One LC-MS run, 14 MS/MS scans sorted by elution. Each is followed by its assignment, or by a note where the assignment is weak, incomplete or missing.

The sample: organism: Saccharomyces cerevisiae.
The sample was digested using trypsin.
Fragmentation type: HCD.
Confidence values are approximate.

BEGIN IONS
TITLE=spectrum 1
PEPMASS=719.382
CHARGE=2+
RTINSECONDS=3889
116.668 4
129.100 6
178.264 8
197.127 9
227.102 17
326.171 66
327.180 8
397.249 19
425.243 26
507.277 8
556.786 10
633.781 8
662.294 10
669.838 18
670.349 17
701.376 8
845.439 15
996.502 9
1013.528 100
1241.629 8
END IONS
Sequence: VPEVPAPTKNEEK
Reliability: probable, 90%
Runners-up: none
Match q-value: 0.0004
Residues the ladder does not order: P5-A6, P7-K13
Peak labels: y7 at 845.439 | y9 at 1013.528 | y11 at 1241.629 | y12++ at 669.838 | b2 at 197.127 | b3 at 326.171 | b4 at 425.243 | y9-NH3 at 996.502 | int PE at 227.102

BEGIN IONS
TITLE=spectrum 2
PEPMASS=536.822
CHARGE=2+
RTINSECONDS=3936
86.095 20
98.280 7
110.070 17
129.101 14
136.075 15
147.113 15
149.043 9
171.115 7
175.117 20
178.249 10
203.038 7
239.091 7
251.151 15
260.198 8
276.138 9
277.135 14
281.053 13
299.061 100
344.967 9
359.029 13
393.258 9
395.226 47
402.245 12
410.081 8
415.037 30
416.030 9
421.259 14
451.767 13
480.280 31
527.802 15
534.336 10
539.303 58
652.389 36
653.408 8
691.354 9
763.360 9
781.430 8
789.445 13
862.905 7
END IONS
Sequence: IGLHIHNIR
Reliability: confident, 99%
Runners-up: none
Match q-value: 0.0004
Residues the ladder does not order: N7-I8
Peak labels: y1 at 175.117 | y3 at 402.245 | y4 at 539.303 | y5 at 652.389 | y6 at 789.445 | y6++ at 395.226 | y7++ at 451.767 | y8++ at 480.280 | b2 at 171.115 | b4 at 421.259 | b5 at 534.336 | a4 at 393.258 | int LH at 251.151 | Imm-L/I at 86.095 | Imm-H at 110.070

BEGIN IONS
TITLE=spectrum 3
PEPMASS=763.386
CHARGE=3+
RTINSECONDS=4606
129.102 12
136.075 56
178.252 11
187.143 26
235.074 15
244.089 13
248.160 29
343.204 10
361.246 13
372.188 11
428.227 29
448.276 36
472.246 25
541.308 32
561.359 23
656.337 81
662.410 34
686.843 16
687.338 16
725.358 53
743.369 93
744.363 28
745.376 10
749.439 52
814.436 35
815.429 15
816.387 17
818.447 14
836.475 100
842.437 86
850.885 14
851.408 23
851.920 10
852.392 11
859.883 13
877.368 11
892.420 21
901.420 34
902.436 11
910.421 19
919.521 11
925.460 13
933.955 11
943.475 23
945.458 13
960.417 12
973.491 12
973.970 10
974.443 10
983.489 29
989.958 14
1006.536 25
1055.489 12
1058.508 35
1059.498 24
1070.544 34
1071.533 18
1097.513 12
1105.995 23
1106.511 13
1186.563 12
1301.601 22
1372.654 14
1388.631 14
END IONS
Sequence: no confident match

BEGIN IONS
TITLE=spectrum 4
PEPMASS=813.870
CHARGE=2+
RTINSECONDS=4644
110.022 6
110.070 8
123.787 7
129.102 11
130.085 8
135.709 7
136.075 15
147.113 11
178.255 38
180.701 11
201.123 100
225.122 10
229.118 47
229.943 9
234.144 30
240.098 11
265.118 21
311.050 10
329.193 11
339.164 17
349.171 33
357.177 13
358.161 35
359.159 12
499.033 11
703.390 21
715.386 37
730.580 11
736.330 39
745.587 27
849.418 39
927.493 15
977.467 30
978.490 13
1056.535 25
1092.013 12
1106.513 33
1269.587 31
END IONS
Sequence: DIEYEQLC[+71.0371]NVDSK
Reliability: probable, 90%
Runners-up: none
Peak labels: y1 at 147.113 | y2 at 234.144 | y3 at 349.171 | y6 at 736.330 | y7 at 849.418 | y8 at 977.467 | y9 at 1106.513 | y10 at 1269.587 | b2 at 229.118 | b3 at 358.161 | y1-H2O at 129.102 | y1-NH3 at 130.085 | a2 at 201.123 | Imm-Y at 136.075

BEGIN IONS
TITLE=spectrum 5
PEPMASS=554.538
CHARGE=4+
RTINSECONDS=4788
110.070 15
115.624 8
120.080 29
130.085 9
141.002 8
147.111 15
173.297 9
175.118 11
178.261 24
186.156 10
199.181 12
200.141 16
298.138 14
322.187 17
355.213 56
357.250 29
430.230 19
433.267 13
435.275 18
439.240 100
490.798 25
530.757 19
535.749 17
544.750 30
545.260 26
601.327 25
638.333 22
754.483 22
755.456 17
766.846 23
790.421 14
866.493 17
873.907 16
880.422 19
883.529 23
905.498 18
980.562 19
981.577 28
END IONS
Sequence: PSHHYEISHFPEAVNIPIK
Reliability: probable, 90%
Runners-up: none
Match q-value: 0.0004
Residues the ladder does not order: P1-H9, V14-I16, P17-I18
Peak labels: y1 at 147.111 | y3 at 357.250 | y7 at 754.483 | y8 at 883.529 | y9 at 980.562 | y9++ at 490.798 | b9++ at 544.750 | b13++ at 766.846 | y1-NH3 at 130.085 | y8-NH3 at 866.493 | y8-H2O++ at 433.267 | b9-H2O++ at 535.749 | int PEA at 298.138 | Imm-H at 110.070 | Imm-F at 120.080

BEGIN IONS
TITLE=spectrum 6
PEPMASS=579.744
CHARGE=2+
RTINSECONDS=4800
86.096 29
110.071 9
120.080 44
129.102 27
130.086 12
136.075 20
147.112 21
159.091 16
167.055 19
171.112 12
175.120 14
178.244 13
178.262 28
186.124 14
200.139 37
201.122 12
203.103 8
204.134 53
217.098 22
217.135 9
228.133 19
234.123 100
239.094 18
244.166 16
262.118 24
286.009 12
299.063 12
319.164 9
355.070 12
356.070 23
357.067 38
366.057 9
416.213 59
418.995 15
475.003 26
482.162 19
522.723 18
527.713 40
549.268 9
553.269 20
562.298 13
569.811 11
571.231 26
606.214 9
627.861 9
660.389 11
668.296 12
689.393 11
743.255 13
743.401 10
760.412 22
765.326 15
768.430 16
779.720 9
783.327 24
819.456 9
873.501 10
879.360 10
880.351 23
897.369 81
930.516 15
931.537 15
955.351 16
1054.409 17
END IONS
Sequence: NFNDDHPDGK
Reliability: confident, 99%
Runners-up: none
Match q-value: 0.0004
Residues the ladder does not order: none
Peak labels: y1 at 147.112 | y2 at 204.134 | y3 at 319.164 | y4 at 416.213 | y5 at 553.269 | y6 at 668.296 | y7 at 783.327 | y8 at 897.369 | y9++ at 522.723 | b2 at 262.118 | b5 at 606.214 | b8 at 955.351 | y1-H2O at 129.102 | y1-NH3 at 130.086 | y2-H2O at 186.124 | y7-H2O at 765.326 | y8-H2O at 879.360 | y8-NH3 at 880.351 | a2 at 234.123 | precursor-NH3++ at 571.231 | int NDDH at 482.162 | Imm-H at 110.071 | Imm-F at 120.080

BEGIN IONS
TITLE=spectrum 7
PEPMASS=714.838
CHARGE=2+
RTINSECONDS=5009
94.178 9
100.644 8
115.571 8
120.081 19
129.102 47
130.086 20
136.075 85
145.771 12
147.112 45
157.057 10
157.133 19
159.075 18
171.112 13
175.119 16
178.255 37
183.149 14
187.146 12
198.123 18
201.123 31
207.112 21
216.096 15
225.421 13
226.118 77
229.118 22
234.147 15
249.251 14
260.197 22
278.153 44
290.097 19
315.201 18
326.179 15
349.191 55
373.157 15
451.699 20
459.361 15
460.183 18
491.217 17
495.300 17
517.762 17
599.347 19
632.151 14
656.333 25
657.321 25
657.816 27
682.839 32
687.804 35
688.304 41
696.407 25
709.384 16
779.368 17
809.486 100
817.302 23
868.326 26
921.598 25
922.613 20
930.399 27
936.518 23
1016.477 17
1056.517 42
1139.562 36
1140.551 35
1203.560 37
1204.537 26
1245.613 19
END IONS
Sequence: PQM[+15.9949]SSC[+71.0371]FLVAMK
Reliability: probable, 85%
Runners-up: something else (unlikely, 15%)
Peak labels: y1 at 147.112 | y2 at 278.153 | y3 at 349.191 | y9 at 1056.517 | y10 at 1203.560 | b2 at 226.118 | b3 at 373.157 | b4 at 460.183 | b7 at 868.326 | y1-H2O at 129.102 | y1-NH3 at 130.086 | y10-CH4SO at 1139.562 | a2 at 198.123 | precursor-CH4SO++ at 682.839 | Imm-F at 120.081

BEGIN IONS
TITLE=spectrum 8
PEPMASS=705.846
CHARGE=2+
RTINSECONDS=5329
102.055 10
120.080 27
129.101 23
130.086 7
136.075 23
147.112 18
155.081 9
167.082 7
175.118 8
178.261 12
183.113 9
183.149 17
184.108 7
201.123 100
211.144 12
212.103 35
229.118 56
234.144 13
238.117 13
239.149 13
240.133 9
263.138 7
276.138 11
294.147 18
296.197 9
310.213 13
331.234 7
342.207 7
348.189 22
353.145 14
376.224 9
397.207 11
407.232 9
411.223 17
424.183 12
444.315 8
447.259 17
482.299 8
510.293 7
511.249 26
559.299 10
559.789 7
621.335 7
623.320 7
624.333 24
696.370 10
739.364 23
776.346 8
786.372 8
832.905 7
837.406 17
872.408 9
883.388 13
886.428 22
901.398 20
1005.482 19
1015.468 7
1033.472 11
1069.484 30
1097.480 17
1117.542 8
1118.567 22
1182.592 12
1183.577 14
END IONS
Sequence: DILSVD(-18.01)YTDIM(+15.99)K
Reliability: possible, 45%
Runners-up: DILS(-18.01)VDYTDIM(+15.99)K (possible, 40%); something else (unlikely, 15%)
These differ only in where the modification sits.
Peak labels, taking the likeliest candidate: y1 at 147.112 | y2 at 294.147 | y3 at 407.232 | y6 at 786.372 | y7 at 883.388 | y9 at 1069.484 | b2 at 229.118 | b3 at 342.207 | b10 at 1117.542 | y1-H2O at 129.101 | y1-NH3 at 130.086 | y2-H2O at 276.138 | y10-CH4SO at 1118.567 | b4-H2O at 411.223 | b5-H2O at 510.293 | a2 at 201.123 | int LSVD(-18.01) at 397.207 | Imm-Y at 136.075

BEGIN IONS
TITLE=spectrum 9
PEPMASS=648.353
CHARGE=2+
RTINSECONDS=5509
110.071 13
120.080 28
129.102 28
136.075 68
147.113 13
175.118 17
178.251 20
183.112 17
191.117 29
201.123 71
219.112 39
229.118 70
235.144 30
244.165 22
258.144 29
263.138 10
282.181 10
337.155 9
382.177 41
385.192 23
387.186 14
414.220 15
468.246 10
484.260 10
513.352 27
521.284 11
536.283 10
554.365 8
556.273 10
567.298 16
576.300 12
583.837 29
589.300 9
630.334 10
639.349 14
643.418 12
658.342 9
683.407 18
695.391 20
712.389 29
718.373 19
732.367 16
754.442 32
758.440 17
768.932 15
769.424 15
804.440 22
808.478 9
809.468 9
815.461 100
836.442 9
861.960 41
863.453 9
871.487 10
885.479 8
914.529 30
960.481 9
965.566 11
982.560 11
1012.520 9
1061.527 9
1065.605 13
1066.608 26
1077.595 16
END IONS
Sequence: AFYVGN(+0.98)GLNVIK
Reliability: probable, 95%
Runners-up: none
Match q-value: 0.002
Residues the ladder does not order: A1-F2, G7-I11
Peak labels: y1 at 147.113 | y6 at 643.418 | y7 at 758.440 | y8 at 815.461 | y9 at 914.529 | y10 at 1077.595 | b2 at 219.112 | b3 at 382.177 | y1-H2O at 129.102 | a2 at 191.117 | precursor-H2O++ at 639.349 | Imm-F at 120.080 | Imm-Y at 136.075

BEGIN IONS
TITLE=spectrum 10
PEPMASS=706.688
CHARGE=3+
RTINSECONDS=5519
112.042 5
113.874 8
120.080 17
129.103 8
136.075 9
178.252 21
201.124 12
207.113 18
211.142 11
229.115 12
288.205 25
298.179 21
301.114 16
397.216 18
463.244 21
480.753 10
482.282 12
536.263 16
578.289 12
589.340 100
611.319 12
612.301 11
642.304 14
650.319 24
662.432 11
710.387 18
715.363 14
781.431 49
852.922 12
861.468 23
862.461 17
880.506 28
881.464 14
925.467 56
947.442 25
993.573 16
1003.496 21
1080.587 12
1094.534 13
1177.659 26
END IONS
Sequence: IN(+0.98)GQFGTVEFVPIHFM(+15.99)HK
Reliability: possible, 50%
Runners-up: something else (possible, 50%)
Peak labels: y7 at 925.467 | y7++ at 463.244 | y14++ at 852.922 | b2 at 229.115 | b9 at 947.442 | b10 at 1094.534 | y1-H2O at 129.103 | y7-CH4SO at 861.468 | y10-NH3++ at 642.304 | a2 at 201.124 | int N(+0.98)GQ at 301.114 | Imm-F at 120.080

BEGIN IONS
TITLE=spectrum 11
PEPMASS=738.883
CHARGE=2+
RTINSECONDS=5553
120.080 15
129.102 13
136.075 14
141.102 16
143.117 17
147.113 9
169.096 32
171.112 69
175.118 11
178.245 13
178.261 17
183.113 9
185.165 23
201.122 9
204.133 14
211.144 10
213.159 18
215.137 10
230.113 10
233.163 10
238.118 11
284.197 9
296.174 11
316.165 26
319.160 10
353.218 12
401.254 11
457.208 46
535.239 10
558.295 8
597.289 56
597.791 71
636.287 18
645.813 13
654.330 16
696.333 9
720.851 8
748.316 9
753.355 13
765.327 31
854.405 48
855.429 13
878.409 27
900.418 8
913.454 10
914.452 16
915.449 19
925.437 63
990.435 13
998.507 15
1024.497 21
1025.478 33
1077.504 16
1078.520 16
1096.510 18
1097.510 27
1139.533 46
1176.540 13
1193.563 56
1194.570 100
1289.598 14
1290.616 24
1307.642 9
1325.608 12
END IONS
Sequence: VALPAFIETSEDGK
Reliability: confident, 99%
Runners-up: none
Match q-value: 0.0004
Residues the ladder does not order: V1-A2, S10-E11
Peak labels: y1 at 147.113 | y2 at 204.133 | y3 at 319.160 | y5 at 535.239 | y6 at 636.287 | y7 at 765.327 | y8 at 878.409 | y9 at 1025.478 | y10 at 1096.510 | y11 at 1193.563 | y11++ at 597.289 | b2 at 171.112 | b3 at 284.197 | y1-H2O at 129.102 | y11-NH3 at 1176.540 | a2 at 143.117 | int PAF at 316.165 | int ALPA at 353.218 | int PAFIE at 558.295 | Imm-F at 120.080 | y11++ iso1 at 597.791

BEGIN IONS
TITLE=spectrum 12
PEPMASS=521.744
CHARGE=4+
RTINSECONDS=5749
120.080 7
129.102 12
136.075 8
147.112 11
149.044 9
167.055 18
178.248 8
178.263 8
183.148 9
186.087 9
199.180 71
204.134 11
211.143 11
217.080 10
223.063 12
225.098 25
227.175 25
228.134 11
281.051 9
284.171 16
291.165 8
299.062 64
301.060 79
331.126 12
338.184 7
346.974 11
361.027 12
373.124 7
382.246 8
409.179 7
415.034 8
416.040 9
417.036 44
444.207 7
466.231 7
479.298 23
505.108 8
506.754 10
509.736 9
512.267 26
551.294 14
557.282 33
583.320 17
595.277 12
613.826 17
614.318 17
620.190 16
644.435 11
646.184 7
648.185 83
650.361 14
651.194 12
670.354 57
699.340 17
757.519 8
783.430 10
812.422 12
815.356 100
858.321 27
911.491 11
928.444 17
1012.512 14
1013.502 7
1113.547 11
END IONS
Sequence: GPDPDIPLITDNLSGIEHK and an iron(III) ion in place of three protons (+52.911 Da), position not fixed by the fragments
Reliability: probable, 90%
Runners-up: none
Peak labels: y1 at 147.112 | y2 at 284.171 | y5 at 583.320 | y6 at 670.354 | y7 at 783.430 | y9 at 1012.512 | y9++ at 506.754 | y10 at 1113.547 | y10++ at 557.282 | y11++ at 613.826 | b6 at 648.185 | b8 at 858.321 | y1-H2O at 129.102 | a6 at 620.190 | int TDN at 331.126 | int ITDN at 444.207

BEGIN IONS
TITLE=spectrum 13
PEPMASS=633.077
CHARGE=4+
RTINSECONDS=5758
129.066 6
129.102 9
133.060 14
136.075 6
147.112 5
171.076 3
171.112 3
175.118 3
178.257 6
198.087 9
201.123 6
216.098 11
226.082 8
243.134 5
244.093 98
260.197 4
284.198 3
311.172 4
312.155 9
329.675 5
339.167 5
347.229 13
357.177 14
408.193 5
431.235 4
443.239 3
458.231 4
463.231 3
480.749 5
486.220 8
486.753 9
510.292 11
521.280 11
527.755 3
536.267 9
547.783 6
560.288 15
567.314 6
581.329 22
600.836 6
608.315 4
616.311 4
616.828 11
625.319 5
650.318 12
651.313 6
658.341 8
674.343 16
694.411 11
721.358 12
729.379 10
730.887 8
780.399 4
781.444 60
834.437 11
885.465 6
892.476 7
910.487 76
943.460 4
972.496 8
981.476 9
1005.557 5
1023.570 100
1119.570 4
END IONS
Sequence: unassigned

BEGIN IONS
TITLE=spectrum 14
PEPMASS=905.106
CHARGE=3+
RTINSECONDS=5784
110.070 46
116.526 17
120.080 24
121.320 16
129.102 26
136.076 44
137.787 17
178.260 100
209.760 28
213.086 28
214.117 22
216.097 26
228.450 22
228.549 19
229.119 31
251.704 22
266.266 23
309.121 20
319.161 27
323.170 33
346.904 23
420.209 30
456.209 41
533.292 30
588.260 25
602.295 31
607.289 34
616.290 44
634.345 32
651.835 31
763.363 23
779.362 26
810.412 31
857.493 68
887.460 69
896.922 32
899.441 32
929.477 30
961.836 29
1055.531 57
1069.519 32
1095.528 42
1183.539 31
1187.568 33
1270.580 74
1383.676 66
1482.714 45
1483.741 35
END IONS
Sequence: (+26.02)-EGKDTYVQFHVLSDTGFETLTGDK
Reliability: unlikely, 25%
Runners-up: something else (likely, 75%)
Peak labels: y3 at 319.161 | y4 at 420.209 | y5 at 533.292 | y6 at 634.345 | y11 at 1183.539 | y12 at 1270.580 | y13 at 1383.676 | y14 at 1482.714 | y15++ at 810.412 | b2 at 213.086 | b4 at 456.209 | b10++ at 616.290 | y1-H2O at 129.102 | b3-H2O at 323.170 | b10-H2O++ at 607.289 | precursor-NH3+++ at 899.441 | Imm-H at 110.070 | Imm-F at 120.080 | Imm-Y at 136.076